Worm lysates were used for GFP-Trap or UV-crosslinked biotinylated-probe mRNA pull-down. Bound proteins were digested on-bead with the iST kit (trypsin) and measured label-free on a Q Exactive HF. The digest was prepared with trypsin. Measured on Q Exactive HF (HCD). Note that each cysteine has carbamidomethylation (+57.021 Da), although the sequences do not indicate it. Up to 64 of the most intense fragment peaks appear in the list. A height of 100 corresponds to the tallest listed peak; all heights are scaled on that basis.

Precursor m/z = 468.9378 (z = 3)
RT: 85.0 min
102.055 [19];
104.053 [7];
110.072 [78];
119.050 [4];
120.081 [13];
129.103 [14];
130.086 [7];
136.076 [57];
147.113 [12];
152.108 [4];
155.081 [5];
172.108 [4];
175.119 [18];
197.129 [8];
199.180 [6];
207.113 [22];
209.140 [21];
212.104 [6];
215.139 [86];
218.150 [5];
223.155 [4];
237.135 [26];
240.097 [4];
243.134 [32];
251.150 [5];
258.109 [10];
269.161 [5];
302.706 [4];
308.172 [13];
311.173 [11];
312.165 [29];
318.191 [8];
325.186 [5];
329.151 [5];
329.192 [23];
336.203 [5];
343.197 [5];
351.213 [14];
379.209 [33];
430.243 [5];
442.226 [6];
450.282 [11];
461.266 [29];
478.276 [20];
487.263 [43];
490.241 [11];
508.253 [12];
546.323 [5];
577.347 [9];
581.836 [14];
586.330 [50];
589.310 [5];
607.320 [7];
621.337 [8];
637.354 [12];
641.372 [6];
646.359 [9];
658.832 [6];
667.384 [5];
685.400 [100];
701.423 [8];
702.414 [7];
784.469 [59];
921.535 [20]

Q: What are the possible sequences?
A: LEAGIHVVVGTPGR [very strong]

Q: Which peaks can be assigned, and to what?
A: {"imm(E)": 102.055, "imm(H)": 110.072, "internal PG": 155.081, "y1": 175.119, "y4-NH3++": 207.113, "internal HV-CO": 209.140, "a2": 215.139, "internal IH-CO": 223.155, "internal HV": 237.135, "internal EAG-H2O": 240.097, "b2": 243.134, "internal IH": 251.150, "internal EAG": 258.109, "internal GIH": 308.172, "b6++": 311.173, "y3-NH3": 312.165, "y3": 329.192, "internal HVV": 336.203, "internal AGIH": 379.209, "y4": 430.243, "y9++": 461.266, "y5": 487.263, "y11++": 546.323, "y12++": 581.836, "y6": 586.330, "b6": 621.337, "y13-H2O++": 637.354, "y13++": 646.359, "y7-H2O": 667.384, "y7": 685.400, "y8": 784.469, "y9": 921.535}

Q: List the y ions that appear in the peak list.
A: y1, y3, y4, y5, y6, y7, y8, y9, y11, y12 and y13.